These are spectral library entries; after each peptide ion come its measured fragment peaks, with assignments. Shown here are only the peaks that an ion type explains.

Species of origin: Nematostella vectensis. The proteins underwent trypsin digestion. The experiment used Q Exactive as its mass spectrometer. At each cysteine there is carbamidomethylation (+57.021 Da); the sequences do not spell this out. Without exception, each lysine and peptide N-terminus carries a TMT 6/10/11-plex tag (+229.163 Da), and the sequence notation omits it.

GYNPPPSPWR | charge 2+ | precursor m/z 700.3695
112.087 : 4 (imm R-NH3)
136.075 : 4 (imm Y)
158.092 : 5 (y1-NH3)
175.118 : 36 (y1)
230.169 : 50 (tag ion)
256.143 : 6 (PW-CO internal)
259.196 : 5 (a1)
284.138 : 11 (PW internal)
287.191 : 20 (b1)
344.171 : 7 (y2-NH3)
422.259 : 19 (a2)
441.223 : 19 (y3-NH3)
450.254 : 24 (b2)
458.250 : 9 (y3)
536.301 : 20 (a3)
564.296 : 100 (b3)
642.334 : 8 (y5)
661.349 : 16 (b4)
722.359 : 9 (y6-NH3)
739.386 : 18 (y6)
818.425 : 4 (y7-H2O)
819.411 : 15 (y7-NH3)
836.438 : 63 (y7)
914.489 : 5 (a7)
924.475 : 5 (b7-H2O)
933.449 : 4 (y8-NH3)
942.486 : 12 (b7)
950.480 : 13 (y8)
1113.543 : 8 (y9)
Assignment confidence: confident

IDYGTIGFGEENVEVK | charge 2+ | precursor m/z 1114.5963
120.081 : 8 (imm F)
136.075 : 18 (imm Y)
230.170 : 100 (tag ion)
315.259 : 16 (a1)
343.253 : 18 (b1)
376.275 : 58 (y1)
458.280 : 48 (b2)
475.343 : 31 (y2)
604.385 : 16 (y3)
621.344 : 11 (b3)
678.365 : 10 (b4)
703.456 : 6 (y4)
751.417 : 6 (a5)
761.405 : 9 (b5-H2O)
779.410 : 15 (b5)
817.493 : 9 (y5)
892.498 : 16 (b6)
946.532 : 10 (y6)
949.517 : 14 (b7)
1096.584 : 8 (b8)
1132.600 : 10 (y8)
1279.661 : 4 (y9)
1282.646 : 4 (b10)
1336.687 : 18 (y10)
1449.769 : 5 (y11)
1525.729 : 7 (b12)
1607.837 : 5 (y13)
1624.799 : 5 (b13)
1753.834 : 8 (b14)
1770.887 : 6 (y14)
1852.902 : 4 (b15)
1885.925 : 5 (y15)
Assignment confidence: confident